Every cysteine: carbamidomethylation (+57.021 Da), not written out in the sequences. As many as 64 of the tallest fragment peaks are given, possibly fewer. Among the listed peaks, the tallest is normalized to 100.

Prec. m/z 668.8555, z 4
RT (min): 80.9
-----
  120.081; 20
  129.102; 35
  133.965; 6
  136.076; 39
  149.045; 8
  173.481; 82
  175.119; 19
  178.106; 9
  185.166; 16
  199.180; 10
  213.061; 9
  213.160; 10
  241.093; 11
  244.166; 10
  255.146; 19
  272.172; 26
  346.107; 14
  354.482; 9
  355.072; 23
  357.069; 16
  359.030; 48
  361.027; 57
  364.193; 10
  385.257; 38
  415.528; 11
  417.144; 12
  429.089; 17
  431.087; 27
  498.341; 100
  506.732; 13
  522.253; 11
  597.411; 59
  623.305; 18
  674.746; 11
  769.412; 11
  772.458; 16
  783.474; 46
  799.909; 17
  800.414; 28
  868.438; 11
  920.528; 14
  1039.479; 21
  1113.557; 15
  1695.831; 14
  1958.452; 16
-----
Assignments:
| m/z | ion |
|---|---|
| 498.341 | y4 |
| 597.411 | y5 |
| 783.474 | y7 |
| 136.076 | imm Y |
| 385.257 | y3 |
| 800.414 | b13²⁺ M+1 |
| 272.172 | y2 |
| 120.081 | imm F |
| 255.146 | y2-NH3 |
| 175.119 | y1 |
| 623.305 | b5 |
| 799.909 | b13²⁺ |
| 185.166 | int. VI-CO |
| 1113.557 | b9 |
| 522.253 | b4 |
| 213.160 | int. VI |
Interpretation: YTKETPFVFKLEDYQDAVIIPR
Confidence: 90%
Runners-up: none in contention
Monoisotopic mass: 2671.3898 Da
Explained intensity: 47%
Bonds covered: 10 of 21
Protein match: Endoribonuclease Dicer (DICER1, Q9UPY3)
Precursor neutral mass: 2671.393 Da

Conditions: The sample analysed here came from Homo sapiens. The study asks how the antiviral kinase PKR changes host glucose metabolism, and proposes that it phosphorylates and inhibits ribose 5-phosphate isomerase A (RPIA). In this proteomics part, split-Venus-tagged RPIA was co-expressed in PKR-suppressed HEK293 cells with either wild-type PKR or kinase-dead PKR (K296R). Complexes were captured by GFP-Trap to map phosphorylated residues. Sample conditions: strain: HEK293 (PKR suppressed); material: cells; time: 48 h after transfection; extract: GFP-Trap pull-down, tryptic digest. Cleaved with trypsin. The instrument used was Orbitrap Fusion.